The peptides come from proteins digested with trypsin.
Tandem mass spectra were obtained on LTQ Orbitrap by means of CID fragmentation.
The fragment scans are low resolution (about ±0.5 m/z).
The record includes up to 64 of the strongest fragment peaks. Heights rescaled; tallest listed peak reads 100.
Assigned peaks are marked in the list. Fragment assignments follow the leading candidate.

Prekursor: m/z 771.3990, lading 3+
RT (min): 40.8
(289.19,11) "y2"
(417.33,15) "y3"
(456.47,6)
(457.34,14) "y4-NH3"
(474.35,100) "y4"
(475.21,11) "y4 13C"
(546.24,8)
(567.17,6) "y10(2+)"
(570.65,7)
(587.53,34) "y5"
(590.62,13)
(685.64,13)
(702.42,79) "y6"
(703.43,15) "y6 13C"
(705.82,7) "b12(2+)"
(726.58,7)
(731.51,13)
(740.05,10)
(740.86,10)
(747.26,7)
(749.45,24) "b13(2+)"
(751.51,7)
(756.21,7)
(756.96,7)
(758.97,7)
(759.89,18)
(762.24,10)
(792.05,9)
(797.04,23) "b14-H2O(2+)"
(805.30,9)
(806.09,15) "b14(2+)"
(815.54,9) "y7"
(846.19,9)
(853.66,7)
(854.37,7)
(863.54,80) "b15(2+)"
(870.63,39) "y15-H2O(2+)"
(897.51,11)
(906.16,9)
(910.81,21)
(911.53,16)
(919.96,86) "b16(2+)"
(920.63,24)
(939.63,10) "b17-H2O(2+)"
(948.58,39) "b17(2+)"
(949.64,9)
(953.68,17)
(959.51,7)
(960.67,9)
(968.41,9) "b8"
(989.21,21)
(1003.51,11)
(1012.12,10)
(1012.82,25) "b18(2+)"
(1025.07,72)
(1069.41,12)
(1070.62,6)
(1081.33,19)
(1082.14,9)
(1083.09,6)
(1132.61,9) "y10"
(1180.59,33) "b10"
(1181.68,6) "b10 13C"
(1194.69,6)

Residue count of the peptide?
It has 20 residues.

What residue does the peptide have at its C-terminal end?
Residue: arginine (R).

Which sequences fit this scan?
LVNIDHLYLVDDSLDIGQNR (confidence 0.99)

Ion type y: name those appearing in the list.
y2, y3, y4, y5, y6, y7 and y10.

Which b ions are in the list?
b8, b10, b12, b13, b14, b15, b16, b17 and b18.